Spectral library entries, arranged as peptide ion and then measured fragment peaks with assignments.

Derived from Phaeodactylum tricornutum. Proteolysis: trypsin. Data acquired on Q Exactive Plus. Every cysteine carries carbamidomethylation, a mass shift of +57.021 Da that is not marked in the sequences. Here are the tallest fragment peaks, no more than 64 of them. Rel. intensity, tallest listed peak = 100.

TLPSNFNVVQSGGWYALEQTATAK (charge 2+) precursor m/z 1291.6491
2071.029:7
1923.962:27
1809.906:20
1710.853:100
1709.858:48 = y16
1692.825:11 = y16-NH3
1675.820:6
1611.781:69
1610.808:25 = y15
1594.756:44 = y15-NH3 13C
1593.750:36 = y15-NH3
1483.724:75
1482.716:38 = y14
1465.699:13 = y14-NH3
1454.728:7
1396.689:48 = y13 13C
1395.693:35 = y13
1339.670:23
1338.653:12 = y12
1282.649:13 = parent-H2O^2
1281.642:7 = y11
1274.615:16
1185.082:24
1176.560:12
1095.571:29 = y10
973.481:12
932.508:37 = y9
886.443:12
861.468:31 = y8
856.424:17 = b8-NH3
855.436:14 = y16^2
839.402:12
758.381:34
757.355:12 = b7-NH3
748.384:39 = y7
741.358:19
730.376:12 = y7-H2O
659.312:83 = internal-PSNFNV
642.289:40
631.320:21
625.277:14
619.342:40 = y6
615.302:15
602.313:12 = y6-NH3
561.239:20
560.244:39 = internal-PSNFN
543.218:34
515.223:14
491.281:27 = y5
446.202:34 = internal-PSNF
418.207:23
390.232:23 = y4
376.162:7 = internal-NFN
361.187:7 = internal-FNV
319.197:27 = y3
316.163:7
299.134:51 = internal-PSN
281.123:21 = internal-PSN-H2O
262.118:15
218.149:7 = y2
215.138:14 = b2
213.086:6
187.143:23 = a2
185.091:17
Est. probability: 0.99

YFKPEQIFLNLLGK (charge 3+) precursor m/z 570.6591
1367.084:3
1285.017:4
917.588:4 = y8
907.468:5
805.482:4
804.493:20 = y7
793.382:22 = b6
700.412:4 = y12^2
665.331:4 = b5
657.423:25 = y6
643.415:4
596.330:3
556.340:4
550.264:6
544.343:23 = y5
488.283:5 = internal-IFLN
483.257:5 = internal-KPEQ
468.244:5 = internal-PEQI
449.876:3
447.224:3
430.303:5 = y4
397.196:5 = b6^2
388.686:5 = b6-NH3^2
375.201:16 = internal-FLN
355.158:22 = internal-PEQ
341.237:1
341.217:23 = internal-LNL
327.203:3
317.217:21 = y3
283.161:1
283.142:24 = a2
261.160:4 = internal-IF
244.131:4
242.149:4 = internal-QI
233.164:7 = internal-IF-CO
229.153:7
228.133:22 = internal-LN
227.814:4
227.102:8 = internal-PE
215.138:4
204.133:29 = y2
200.138:7 = internal-LN-CO
197.129:4
187.109:3 = y2-NH3
186.123:5 = y2-H2O
183.150:4
178.052:5
175.118:7
166.086:3
165.139:3
159.091:6
153.102:4
147.112:16 = y1
136.075:100 = immonium Y
130.086:6 = y1-NH3
129.102:56 = y1-H2O
120.081:88 = immonium F
119.049:3
Est. probability: 0.99